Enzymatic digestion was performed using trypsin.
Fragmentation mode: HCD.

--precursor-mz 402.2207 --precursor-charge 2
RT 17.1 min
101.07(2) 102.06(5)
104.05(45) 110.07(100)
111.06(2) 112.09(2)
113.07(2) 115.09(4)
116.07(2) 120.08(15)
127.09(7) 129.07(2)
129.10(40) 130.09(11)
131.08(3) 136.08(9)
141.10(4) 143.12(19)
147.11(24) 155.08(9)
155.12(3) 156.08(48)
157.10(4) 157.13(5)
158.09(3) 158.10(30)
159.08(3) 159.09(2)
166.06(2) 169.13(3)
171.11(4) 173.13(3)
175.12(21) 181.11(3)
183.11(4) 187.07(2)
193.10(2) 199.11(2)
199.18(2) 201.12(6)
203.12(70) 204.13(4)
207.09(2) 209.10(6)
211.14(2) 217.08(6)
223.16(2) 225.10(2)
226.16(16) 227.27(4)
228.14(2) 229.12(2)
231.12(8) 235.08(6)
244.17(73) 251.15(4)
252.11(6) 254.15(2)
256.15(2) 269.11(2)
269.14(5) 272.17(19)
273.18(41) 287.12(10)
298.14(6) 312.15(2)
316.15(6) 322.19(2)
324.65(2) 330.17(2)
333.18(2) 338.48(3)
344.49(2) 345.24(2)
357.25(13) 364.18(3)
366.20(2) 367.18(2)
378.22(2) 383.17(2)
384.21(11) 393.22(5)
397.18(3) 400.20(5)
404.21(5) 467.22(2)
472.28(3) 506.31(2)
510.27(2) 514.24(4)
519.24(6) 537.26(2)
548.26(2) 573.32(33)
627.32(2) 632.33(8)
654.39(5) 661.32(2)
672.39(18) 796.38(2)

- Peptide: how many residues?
  Its length is 7 residues.

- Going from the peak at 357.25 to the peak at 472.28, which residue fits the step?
  Peak-to-peak difference 115.03; matches aspartate (D), residue mass 115.03.

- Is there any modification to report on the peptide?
  Negative.

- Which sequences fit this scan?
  {"MVTDLPK": "99%"}

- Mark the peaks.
  104.05 [immonium M], 129.10 [y1-H2O+], 130.09 [y1-NH3+], 147.11 [y1+], 203.12 [a2+], 226.16 [y2-H2O+], 231.12 [b2+], 244.17 [y2+], 298.14 [int VTD-H2O], 312.15 [int TDL-H2O], 316.15 [int VTD], 330.17 [int TDL], 357.25 [y3+], 472.28 [y4+], 573.32 [y5+], 654.39 [y6-H2O+], 672.39 [y6+]

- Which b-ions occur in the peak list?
  b2.